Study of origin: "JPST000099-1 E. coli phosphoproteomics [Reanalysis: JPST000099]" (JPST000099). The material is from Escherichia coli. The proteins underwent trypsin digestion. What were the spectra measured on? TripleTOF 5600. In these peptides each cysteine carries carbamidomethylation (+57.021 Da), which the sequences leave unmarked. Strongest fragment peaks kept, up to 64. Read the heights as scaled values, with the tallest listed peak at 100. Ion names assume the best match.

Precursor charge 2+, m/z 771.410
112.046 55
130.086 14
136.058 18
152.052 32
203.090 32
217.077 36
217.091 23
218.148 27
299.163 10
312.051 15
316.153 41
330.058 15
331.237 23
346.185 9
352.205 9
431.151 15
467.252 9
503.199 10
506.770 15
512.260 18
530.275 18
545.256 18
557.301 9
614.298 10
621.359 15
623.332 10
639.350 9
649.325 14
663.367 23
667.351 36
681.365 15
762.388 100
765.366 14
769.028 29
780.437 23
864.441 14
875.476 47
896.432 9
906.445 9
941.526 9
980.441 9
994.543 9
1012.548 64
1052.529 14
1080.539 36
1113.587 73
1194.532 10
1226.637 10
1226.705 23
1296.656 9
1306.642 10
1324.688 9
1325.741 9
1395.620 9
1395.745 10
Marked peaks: y1-17 at 130.086, y2 at 218.148, b3 at 316.153, y3 at 331.237, b9-18^2 at 467.252, y9^2 at 506.770, b5 at 530.275, y10^2 at 557.301, a6 at 639.350, b6-18 at 649.325, y12^2 at 663.367, b6 at 667.351, y7 at 762.388, b7 at 780.437, y8 at 875.476, y9 at 1012.548, b10 at 1080.539, y10 at 1113.587, b11-17 at 1194.532, b12-18 at 1306.642, b12 at 1324.688, y12 at 1325.741
Proposed sequence: SEVLTHIGNEMLAK
Confidence in the match: confident, 99%
Modifications: none | Elemental formula: C66H112N18O22S | Monoisotopic mass: 1540.7919 Da | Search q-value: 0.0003 | Order not shown by the fragments: S1-E2, G8-E10, A13-K14